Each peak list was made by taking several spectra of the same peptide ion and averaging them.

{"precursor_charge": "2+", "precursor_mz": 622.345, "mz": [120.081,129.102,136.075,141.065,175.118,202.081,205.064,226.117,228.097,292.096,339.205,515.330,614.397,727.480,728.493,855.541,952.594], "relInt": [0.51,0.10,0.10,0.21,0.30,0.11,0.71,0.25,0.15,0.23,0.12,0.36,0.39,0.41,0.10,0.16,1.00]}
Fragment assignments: b2-CH4SO = 141.07, y1 = 175.12, b2 = 205.06, int. PQ = 226.12, b3-CH4SO = 228.10, b3 = 292.10, int. PQL = 339.21, y5 = 515.33, y6 = 614.40, y7 = 727.48, y7 isotope = 728.49, y8 = 855.54, y9 = 952.59
Putative peptide: M[Oxidation]GSPQLVAAVVR
Confidence in the match: 99%
Intensity explained: 84%
Backbone bonds with an ion: 7 of 11
Protein: Junction plakoglobin (JUP, P14923)
Position in protein: 180-191
Protein's organism: Homo sapiens
Residues whose order the peaks leave open: M1-G2, A8-V11

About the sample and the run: Organism of origin: Homo sapiens. Precursors were fragmented using HCD.